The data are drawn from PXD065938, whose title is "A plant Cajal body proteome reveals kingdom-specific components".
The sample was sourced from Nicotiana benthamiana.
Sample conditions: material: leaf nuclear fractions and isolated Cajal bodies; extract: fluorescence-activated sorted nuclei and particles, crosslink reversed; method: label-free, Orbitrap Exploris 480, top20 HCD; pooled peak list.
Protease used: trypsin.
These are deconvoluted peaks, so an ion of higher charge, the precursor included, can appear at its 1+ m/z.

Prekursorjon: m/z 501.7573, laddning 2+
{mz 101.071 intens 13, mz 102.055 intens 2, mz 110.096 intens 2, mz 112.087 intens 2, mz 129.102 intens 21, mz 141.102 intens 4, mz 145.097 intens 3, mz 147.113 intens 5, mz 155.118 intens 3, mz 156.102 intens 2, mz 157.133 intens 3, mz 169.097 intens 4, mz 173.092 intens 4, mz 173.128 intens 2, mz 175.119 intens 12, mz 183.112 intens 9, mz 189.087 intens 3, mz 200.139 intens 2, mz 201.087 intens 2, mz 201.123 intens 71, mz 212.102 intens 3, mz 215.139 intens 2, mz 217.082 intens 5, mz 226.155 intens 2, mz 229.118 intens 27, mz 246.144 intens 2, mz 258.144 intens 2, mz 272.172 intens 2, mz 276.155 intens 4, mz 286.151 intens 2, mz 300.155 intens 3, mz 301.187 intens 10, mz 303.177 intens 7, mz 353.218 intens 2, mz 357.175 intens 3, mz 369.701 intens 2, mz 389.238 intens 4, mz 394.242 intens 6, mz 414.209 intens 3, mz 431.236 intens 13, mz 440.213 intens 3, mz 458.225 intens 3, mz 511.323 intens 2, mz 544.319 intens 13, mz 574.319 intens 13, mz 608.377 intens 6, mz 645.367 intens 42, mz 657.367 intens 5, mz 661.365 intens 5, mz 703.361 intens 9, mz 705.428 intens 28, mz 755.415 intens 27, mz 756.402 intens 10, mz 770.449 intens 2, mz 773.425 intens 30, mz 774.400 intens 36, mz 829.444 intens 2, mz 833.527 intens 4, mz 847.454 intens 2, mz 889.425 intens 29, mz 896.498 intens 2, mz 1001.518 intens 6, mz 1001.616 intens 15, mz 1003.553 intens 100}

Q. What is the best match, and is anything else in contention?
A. LDAEGQLEK (firm)

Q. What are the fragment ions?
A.
  147.11 y1
  276.16 y2
  389.24 y3
  574.32 y5
  703.36 y6
  774.40 y7
  889.43 y8
  229.12 b2
  300.16 b3
  129.10 y1-H2O
  258.14 y2-H2O
  201.12 a2
  101.07 imm Q
  102.06 imm E

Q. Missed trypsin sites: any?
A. There are none.

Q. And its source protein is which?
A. U4/U6 small nuclear ribonucleoprotein PRP4-like protein (LOC104233160, A0A1U7XEB7, Nicotiana sylvestris), residues 184 to 192; number of other genes with the same peptide: 1.

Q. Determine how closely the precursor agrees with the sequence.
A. Compared with the calculated m/z (501.7587), the error amounts to -2.9 ppm.